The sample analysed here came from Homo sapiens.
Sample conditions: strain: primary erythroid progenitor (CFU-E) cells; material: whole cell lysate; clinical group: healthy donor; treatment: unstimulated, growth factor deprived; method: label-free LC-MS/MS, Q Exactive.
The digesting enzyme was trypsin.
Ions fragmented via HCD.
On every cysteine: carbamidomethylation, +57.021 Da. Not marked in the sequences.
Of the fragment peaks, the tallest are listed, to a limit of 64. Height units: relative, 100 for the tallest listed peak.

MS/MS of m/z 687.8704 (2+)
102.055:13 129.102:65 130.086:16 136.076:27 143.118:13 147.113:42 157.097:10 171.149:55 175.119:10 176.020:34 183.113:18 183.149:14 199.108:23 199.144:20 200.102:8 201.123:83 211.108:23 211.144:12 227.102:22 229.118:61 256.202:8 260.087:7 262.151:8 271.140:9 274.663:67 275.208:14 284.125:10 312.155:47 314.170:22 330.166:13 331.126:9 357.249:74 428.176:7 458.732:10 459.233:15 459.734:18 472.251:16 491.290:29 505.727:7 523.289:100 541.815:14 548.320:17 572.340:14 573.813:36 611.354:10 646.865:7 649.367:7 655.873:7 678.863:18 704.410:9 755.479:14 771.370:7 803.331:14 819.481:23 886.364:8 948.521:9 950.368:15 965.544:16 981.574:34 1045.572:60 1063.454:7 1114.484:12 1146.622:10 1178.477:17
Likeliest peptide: EVTPEGLQM(+15.99)VKK
Estimated probability: 99%
Monoisotopic mass: 1373.7225 Da; Bond coverage: 7 of 11; Protein: Bifunctional phosphoribosylaminoimidazole carboxylase/phosphoribosylaminoimidazole succinocarboxamide synthetase (PAICS, P22234); Residues: 236-247; Protein's organism: Homo sapiens; Precursor neutral mass: 1373.726 Da; Stretches of unproven order: E1-V2, G6-L7, Q8-V10
Peak labels:
mz,ion
102.055,a1
129.102,y1-H2O
130.086,y1-NH3
147.113,y1
199.108,internal-TP
201.123,a2
211.108,b2-H2O
227.102,internal-PE
229.118,b2
275.208,y2
284.125,internal-PEG
312.155,b3-H2O
330.166,b3
357.249,y3-NH3
491.290,y9-CH4SO^2+
523.289,y9^2+
541.815,y10-CH4SO^2+
573.813,y10^2+
649.367,y5
655.873,p-CH4SO^2+
678.863,p-H2O^2+
755.479,y7-CH4SO
819.481,y7
948.521,y8
981.574,y9-CH4SO
1045.572,y9
1146.622,y10